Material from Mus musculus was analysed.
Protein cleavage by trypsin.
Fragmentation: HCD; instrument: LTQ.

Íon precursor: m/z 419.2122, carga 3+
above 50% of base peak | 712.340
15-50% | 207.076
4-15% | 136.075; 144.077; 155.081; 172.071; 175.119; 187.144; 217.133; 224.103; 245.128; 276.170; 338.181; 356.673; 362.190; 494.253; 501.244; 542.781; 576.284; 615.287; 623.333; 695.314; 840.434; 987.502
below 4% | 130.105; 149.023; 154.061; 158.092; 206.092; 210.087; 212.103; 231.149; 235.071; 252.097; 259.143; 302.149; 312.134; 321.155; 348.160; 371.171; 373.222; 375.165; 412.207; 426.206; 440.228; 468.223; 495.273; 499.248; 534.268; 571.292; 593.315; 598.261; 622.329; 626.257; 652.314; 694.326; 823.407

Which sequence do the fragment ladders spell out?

The neutral mass calculated from the precursor m/z 419.2122 and charge 3+ is 1254.615 Da.

y ladder from the C-terminus, baseline water + proton = 19.018:
y1 175.119: +156.101 = R
y2 338.181: +163.062 = Y
y3 501.244: +163.063 = Y
y4 615.287: +114.043 = N
y5 712.340: +97.053 = P
y6 840.434: +128.094 = K
y7 987.502: +147.068 = F
Remainder from the last y ion to MH+: 268.12 = a gap of unknown composition

That gives [268.12 Da]FKPNYYR; these steps do not settle the rest.

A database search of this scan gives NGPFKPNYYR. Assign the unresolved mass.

NGP weighs 268.117, for the gap of 268.12.
Peptide mass: 1254.615 Da (calculated).

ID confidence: 0.99
Peak annotations:
* 136.075 = imm(Y)
* 144.077 = a2
* 154.061 = b2-H2O
* 155.081 = internal GP
* 158.092 = y1-NH3
* 172.071 = b2
* 175.119 = y1
* 212.103 = internal PN
* 217.133 = internal PF-CO
* 245.128 = internal PF
* 252.097 = b3-NH3
* 276.170 = internal FK
* 302.149 = internal GPF
* 321.155 = y2-NH3
* 338.181 = y2
* 348.160 = y5-NH3^2+
* 356.673 = y5^2+
* 362.190 = y8^3+
* 373.222 = internal PFK
* 375.165 = internal PNY
* 412.207 = y6-NH3^2+
* 494.253 = y7^2+
* 501.244 = y3
* 534.268 = y8-NH3^2+
* 542.781 = y8^2+
* 571.292 = y9^2+
* 598.261 = y4-NH3
* 615.287 = y4
* 623.333 = b6-H2O
* 695.314 = y5-NH3
* 712.340 = y5
* 823.407 = y6-NH3
* 840.434 = y6
* 987.502 = y7